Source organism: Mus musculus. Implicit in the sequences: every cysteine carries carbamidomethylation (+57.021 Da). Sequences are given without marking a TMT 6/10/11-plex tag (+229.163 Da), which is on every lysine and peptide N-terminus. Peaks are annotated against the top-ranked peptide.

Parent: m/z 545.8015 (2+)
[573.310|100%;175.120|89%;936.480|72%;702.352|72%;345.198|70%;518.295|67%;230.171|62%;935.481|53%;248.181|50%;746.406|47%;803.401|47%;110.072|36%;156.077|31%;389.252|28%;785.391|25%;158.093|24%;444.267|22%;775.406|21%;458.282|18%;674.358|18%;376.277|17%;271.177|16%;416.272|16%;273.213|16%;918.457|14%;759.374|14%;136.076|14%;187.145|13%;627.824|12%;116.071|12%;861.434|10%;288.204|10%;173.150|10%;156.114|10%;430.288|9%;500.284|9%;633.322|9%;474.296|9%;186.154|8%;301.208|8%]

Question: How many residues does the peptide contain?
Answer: Peptide length = 7 residues.

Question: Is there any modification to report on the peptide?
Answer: Yes. Present: deamidation on Q4.

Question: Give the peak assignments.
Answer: 175.120 -> y1 +R; 288.204 -> y2 +L; 389.252 -> y3 +T; 518.295 -> y4 +Q(deam); 746.406 -> y6 +EV; 345.198 -> b1 +D; 573.310 -> b3 +EV; 702.352 -> b4 +Q(deam); 803.401 -> b5 +T; 158.093 -> y1-NH3; 271.177 -> y2-NH3; 500.284 -> y4-H2O; 785.391 -> b5-H2O; 674.358 -> a4; 775.406 -> a5; 230.171 -> intact tag

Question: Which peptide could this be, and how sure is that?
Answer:
1. DEVQ(deam)TLR (confident, 98%)

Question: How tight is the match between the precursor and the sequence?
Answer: By calculation the m/z is 545.8007, which means an error of +1.4 ppm.

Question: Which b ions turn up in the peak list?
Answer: b1, b3, b4 and b5.

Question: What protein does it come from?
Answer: Kinesin-like protein KIF15 (Kif15, Q6P9L6), residues 495 to 501.

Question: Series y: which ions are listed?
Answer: y1, y2, y3, y4 and y6.